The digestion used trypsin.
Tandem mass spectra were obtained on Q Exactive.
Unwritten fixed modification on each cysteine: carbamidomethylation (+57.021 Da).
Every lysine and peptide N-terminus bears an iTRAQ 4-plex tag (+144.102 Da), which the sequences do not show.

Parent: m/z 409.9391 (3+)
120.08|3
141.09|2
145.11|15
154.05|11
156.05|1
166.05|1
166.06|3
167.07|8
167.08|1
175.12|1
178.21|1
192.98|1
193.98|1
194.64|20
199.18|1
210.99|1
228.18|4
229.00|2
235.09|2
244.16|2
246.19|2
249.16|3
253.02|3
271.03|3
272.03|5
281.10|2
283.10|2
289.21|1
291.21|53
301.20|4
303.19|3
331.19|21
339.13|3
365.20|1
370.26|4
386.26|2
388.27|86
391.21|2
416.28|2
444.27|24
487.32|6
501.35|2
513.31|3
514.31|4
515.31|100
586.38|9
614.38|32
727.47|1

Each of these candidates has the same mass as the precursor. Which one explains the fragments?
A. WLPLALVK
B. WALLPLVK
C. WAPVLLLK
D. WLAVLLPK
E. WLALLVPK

D, WLAVLLPK.

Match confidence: 99%
Ion assignments:
- y1, 291.21
- y2, 388.27
- y2^2, 194.64
- y3, 501.35
- b1, 331.19
- b2, 444.27
- b3, 515.31
- b4, 614.38
- b5, 727.47
- y2-18, 370.26
- a1, 303.19
- a2, 416.28
- a3, 487.32
- a4, 586.38
- intact tag, 145.11